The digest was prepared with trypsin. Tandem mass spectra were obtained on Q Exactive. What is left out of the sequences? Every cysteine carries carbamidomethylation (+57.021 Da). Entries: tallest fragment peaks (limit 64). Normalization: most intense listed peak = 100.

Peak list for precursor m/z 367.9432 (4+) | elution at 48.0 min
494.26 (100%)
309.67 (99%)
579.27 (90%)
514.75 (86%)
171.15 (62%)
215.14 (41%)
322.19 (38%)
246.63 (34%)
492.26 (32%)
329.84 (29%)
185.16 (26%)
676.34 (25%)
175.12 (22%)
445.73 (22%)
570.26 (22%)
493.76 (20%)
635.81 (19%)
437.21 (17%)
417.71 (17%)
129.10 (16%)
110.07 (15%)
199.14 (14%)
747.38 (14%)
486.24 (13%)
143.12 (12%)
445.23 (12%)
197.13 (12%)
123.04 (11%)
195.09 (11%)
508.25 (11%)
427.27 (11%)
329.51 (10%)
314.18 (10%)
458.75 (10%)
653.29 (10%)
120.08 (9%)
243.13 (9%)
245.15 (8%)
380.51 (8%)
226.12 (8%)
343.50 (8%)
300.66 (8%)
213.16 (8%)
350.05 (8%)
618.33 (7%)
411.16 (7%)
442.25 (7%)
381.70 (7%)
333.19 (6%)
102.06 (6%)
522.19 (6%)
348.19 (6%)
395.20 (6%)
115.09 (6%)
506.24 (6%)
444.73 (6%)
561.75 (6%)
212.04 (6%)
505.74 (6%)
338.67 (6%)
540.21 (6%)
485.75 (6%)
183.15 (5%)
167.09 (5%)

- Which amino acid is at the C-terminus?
  Arginine, R.

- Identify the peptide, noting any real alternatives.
    VVLEGHTDERGTR [0.99]

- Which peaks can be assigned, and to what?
  - immonium E, 102.06
- immonium H, 110.07
- GH-CO internal, 167.09
- a(2), 171.15
- y(1), 175.12
- VL-CO internal, 185.16
- GH internal, 195.09
- b(2), 199.14
- VL internal, 213.16
- LE-CO internal, 215.14
- LE internal, 243.13
- y(4)++, 245.15
- y(5)-H2O++, 300.66
- y(5)++, 309.67
- y(3), 333.19
- y(9)+++, 343.50
- GHTD internal, 411.16
- y(7)++, 417.71
- LEGH internal, 437.21
- y(8)++, 486.24
- y(9)-H2O++, 505.74
- y(9)-NH3++, 506.24
- y(9)++, 514.75
- y(10)-H2O++, 570.26
- y(10)++, 579.27
- y(5), 618.33
- y(11)++, 635.81
- y(12)-H2O++, 676.34

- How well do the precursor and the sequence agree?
  Expected m/z 367.9430; deviation +0.5 ppm.